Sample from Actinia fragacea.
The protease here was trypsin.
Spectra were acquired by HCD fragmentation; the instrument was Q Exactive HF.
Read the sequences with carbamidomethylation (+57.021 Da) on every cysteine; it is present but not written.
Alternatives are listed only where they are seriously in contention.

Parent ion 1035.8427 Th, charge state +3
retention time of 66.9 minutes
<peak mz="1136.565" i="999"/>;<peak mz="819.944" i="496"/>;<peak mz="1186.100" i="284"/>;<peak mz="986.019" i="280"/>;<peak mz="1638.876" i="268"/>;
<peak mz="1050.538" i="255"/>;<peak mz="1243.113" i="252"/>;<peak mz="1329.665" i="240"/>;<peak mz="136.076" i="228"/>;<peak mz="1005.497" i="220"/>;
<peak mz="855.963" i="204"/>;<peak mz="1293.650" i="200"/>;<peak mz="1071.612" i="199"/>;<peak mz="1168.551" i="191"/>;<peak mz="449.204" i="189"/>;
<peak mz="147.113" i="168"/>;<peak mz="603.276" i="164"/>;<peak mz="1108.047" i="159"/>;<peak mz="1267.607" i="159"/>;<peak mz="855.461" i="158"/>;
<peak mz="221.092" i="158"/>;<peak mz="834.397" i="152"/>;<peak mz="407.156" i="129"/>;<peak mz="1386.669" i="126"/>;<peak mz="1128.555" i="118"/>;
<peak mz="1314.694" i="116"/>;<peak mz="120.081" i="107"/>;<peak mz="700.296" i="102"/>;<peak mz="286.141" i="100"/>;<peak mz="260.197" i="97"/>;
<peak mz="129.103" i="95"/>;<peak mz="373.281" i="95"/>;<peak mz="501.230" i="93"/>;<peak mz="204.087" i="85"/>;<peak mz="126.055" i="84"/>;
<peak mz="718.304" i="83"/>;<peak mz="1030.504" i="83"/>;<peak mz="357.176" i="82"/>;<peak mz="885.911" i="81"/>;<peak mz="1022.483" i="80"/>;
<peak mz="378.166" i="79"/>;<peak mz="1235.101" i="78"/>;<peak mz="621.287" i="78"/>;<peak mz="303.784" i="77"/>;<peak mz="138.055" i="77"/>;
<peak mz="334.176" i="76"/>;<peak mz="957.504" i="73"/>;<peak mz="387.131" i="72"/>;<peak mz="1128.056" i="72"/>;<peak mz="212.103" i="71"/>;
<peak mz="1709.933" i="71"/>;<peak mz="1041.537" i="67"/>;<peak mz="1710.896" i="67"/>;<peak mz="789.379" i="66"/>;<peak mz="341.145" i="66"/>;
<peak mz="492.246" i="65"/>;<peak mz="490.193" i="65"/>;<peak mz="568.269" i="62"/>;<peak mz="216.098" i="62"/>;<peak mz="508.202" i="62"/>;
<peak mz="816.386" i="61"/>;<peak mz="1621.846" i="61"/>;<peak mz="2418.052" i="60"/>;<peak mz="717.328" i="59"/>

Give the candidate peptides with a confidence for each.
1. YGIDATNVGDEGGFAPNIQDNREGLELLK	confident

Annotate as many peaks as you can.
m/z 147.113: y1
m/z 260.197: y2
m/z 373.281: y3
m/z 1071.612: y9
m/z 1314.694: y11
m/z 1638.876: y14
m/z 819.944: y14 2+
m/z 1709.933: y15
m/z 855.461: y15 2+
m/z 957.504: y17 2+
m/z 986.019: y18 2+
m/z 1050.538: y19 2+
m/z 1108.047: y20 2+
m/z 1136.565: y21 2+
m/z 1186.100: y22 2+
m/z 1243.113: y23 2+
m/z 1293.650: y24 2+
m/z 1386.669: y26 2+
m/z 221.092: b2
m/z 334.176: b3
m/z 449.204: b4
m/z 621.287: b6
m/z 834.397: b8
m/z 129.103: y1-H2O
m/z 1621.846: y14-NH3
m/z 1041.537: y19-H2O 2+
m/z 1128.056: y21-NH3 2+
m/z 603.276: b6-H2O
m/z 717.328: b7-H2O
m/z 718.304: b7-NH3
m/z 816.386: b8-H2O
m/z 212.103: int(PN)
m/z 216.098: int(TN)
m/z 286.141: int(GID)
m/z 357.176: int(IQD)
m/z 568.269: int(PNIQD)
m/z 120.081: immonium F
m/z 136.076: immonium Y
m/z 855.963: y15 2+ 13C
m/z 1128.555: y21-NH3 2+ 13C

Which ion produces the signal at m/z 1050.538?
The signal at m/z 1050.538 is annotated y19 2+: the last 19 residues (EGGFAPNIQDNREGLELLK), charge 2+.

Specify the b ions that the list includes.
b2, b3, b4, b6 and b8.